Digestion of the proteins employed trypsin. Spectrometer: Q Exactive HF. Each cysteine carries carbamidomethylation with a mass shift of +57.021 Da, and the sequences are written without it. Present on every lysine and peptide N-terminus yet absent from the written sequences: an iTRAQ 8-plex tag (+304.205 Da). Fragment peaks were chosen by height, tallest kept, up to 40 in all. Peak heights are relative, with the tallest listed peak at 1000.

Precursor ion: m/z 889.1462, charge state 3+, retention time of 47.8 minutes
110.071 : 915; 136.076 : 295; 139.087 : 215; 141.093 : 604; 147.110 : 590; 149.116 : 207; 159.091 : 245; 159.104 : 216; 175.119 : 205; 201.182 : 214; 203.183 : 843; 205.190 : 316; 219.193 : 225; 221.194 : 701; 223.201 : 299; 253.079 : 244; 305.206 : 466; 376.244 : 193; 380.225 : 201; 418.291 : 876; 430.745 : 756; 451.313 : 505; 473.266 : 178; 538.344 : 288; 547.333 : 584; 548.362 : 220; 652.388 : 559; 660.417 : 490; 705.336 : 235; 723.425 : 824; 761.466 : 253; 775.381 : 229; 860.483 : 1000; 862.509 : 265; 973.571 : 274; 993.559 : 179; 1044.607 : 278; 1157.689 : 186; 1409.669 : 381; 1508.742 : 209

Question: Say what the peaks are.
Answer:
m/z 860.483: y5
m/z 110.071: Imm-H
m/z 418.291: b1
m/z 723.425: y4
m/z 430.745: y5^2+
m/z 547.333: b2
m/z 652.388: y3
m/z 451.313: y1
m/z 660.417: b3
m/z 1409.669: b10
m/z 538.344: y2
m/z 1044.607: y7
m/z 973.571: y6
m/z 862.509: b5
m/z 761.466: b4
m/z 1508.742: b11
m/z 1157.689: y8
m/z 993.559: b6

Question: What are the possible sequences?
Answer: IEITTMEDDGVLAIHANSK
Certainty: 0.99